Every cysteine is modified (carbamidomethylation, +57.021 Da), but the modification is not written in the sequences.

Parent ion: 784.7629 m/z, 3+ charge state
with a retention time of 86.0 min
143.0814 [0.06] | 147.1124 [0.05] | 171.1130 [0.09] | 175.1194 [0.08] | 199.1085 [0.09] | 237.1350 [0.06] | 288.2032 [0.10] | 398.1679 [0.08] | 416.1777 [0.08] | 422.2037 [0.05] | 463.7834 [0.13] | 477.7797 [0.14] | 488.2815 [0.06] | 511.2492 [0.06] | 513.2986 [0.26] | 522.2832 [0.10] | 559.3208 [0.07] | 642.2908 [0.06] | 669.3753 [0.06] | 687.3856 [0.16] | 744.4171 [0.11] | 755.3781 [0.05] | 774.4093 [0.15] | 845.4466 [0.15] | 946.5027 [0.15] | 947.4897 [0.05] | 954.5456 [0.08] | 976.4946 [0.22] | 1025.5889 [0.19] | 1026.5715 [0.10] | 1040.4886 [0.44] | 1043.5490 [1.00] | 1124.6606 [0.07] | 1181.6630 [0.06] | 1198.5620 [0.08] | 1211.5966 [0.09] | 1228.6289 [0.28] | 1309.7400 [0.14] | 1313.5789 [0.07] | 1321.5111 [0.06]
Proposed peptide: HVIHTVGPIAVGQPTASQAAELR
ID confidence: 99%
Competing matches: none
Modifications: none | Elemental formula: C103H170N32O31 | Precursor mass error: -1.7 ppm | Share of listed intensity explained: 68% | Bond coverage: 14 of 22 | Neutral mass: 2351.267 Da
Fragment assignments:
171.1130,AV internal
175.1194,y1
199.1085,PT internal
237.1350,b2
288.2032,y2
477.7797,b9^2
488.2815,y4
513.2986,b10^2
522.2832,y10^2
559.3208,y5
669.3753,b6-H2O
687.3856,b6
744.4171,b7
774.4093,y7
845.4466,y8
946.5027,y9
954.5456,b9
1025.5889,b10
1043.5490,y10
1124.6606,b11
1211.5966,y12-NH3
1228.6289,y12
1309.7400,b13
Probably co-isolated: AALDGTPGMIGYGM[Oxidation]AK (2+, m/z 784.88): b2 143.0814, y1 147.1124, y4 422.2037, y6 642.2908, y7 755.3781, y10 1040.4886, y12 1198.5620, y13 1313.5789

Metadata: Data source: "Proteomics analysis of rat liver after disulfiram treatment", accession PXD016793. Sampled organism(s): Rattus norvegicus. Experimental condition: strain: Sprague-Dawley; material: liver; treatment: disulfiram; dose: 100 mg/kg body weight; medium: standard diet; time: 12 weeks. Proteins were subjected to digestion with trypsin. Spectra were acquired by HCD fragmentation; the instrument was Q Exactive.